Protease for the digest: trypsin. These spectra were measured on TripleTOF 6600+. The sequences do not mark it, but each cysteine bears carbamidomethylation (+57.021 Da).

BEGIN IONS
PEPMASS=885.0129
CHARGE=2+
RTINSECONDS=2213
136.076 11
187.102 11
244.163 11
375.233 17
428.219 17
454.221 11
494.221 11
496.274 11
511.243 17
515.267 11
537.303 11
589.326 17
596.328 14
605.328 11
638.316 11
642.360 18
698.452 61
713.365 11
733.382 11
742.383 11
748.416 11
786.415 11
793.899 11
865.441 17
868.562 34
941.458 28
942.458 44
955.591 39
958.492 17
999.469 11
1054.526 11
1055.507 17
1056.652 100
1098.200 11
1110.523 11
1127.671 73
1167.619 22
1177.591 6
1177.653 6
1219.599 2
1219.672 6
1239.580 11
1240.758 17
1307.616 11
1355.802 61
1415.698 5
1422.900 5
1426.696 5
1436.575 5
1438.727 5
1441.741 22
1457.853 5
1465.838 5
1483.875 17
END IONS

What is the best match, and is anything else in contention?
TAIQDLATSGLPILSLR
Reliability: high, 99%

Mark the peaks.
1056.652 y10
1127.671 y11
698.452 y6
1355.802 y13
955.591 y9
868.562 y8
941.458 b10-NH3
1483.875 y14
375.233 y3
511.243 b5-H2O
958.492 b10
1240.758 y12
1054.526 b11-NH3
1465.838 y14-H2O

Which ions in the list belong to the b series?
b10.

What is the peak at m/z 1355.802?
m/z 1355.802 is assigned as y13, that is, the last 13 residues (DLATSGLPILSLR), charge 1+.

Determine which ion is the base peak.
m/z 1056.652 is y10: the last 10 residues (TSGLPILSLR), charge 1+.